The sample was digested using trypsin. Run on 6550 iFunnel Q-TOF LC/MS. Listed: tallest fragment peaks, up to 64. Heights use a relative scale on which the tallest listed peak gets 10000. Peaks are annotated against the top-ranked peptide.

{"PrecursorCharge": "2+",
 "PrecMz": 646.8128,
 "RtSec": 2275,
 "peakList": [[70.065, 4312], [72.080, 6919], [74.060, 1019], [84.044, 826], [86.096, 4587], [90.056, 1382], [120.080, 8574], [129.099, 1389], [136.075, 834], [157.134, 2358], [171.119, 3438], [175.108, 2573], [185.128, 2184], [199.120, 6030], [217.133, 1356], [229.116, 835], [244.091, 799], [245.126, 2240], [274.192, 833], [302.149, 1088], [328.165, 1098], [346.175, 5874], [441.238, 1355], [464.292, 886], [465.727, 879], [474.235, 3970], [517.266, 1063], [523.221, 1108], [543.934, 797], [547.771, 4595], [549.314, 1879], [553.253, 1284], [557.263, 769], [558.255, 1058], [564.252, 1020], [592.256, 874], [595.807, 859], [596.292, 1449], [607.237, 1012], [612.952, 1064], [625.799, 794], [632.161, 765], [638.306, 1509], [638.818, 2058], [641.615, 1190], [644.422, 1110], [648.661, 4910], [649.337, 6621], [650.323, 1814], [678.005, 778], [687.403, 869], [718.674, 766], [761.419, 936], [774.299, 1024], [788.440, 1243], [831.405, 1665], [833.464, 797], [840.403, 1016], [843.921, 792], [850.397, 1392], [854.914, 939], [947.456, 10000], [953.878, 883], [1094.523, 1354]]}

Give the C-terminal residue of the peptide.
The residue is arginine (R).

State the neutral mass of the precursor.
1291.611 Da, i.e. (m/z − 1.00728) × 2.

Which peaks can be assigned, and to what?
549.314 y4, 850.397 y7 +DAD, 947.456 y8 +P, 474.235 y8^2, 1094.523 y9 +F, 547.771 y9^2, 596.292 y10^2 +P, 346.175 b3 +TPF, 558.255 b5 +PD, 328.165 b3-H2O, 74.060 a1, 638.306 precursor-NH3^2, 217.133 int PF-CO, 245.126 int PF, 70.065 P immonium, 86.096 L/I immonium, 120.080 F immonium

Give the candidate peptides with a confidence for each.
TPFPDADFNLR
P(correct): 99%
Lower-ranked matches: -

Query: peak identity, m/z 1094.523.
Assignment for m/z 1094.523: y9, i.e. the last 9 residues (FPDADFNLR), charge 1+.

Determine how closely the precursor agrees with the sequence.
The calculated m/z is 646.8171, so the error is -6.7 ppm.

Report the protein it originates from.
Phenazine biosynthesis protein PhzF family (MEALZ_1277, G4SVJ4), residues 211 to 221.